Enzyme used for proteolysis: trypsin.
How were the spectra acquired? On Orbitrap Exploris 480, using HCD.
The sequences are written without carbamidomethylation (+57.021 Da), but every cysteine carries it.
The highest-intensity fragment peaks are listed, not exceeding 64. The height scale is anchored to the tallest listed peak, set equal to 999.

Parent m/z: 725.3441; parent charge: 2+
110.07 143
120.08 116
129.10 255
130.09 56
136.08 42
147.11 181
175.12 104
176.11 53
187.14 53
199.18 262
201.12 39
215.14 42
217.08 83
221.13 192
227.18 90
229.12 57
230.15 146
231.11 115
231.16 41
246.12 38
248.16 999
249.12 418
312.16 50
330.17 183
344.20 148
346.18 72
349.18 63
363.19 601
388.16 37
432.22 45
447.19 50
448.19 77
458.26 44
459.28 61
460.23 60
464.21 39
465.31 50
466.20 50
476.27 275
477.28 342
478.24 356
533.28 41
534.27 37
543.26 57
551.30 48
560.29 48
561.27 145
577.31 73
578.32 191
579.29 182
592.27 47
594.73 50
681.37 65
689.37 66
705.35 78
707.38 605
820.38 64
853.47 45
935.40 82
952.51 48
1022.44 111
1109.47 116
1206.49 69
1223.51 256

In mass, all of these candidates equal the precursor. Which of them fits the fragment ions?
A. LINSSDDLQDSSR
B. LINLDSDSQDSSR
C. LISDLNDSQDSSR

A; LINSSDDLQDSSR. Matches (b and y ions) = 11 for A, 7 for B and 6 for C.

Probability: 99%
Peak assignments: [(199.18, "a2"), (1223.51, "y11"), (1109.47, "y10"), (1022.44, "y9"), (175.12, "y1"), (227.18, "b2"), (935.40, "y8"), (705.35, "y6"), (1206.49, "y11-NH3"), (820.38, "y7"), (349.18, "y3"), (447.19, "y4-NH3"), (592.27, "y5"), (464.21, "y4")]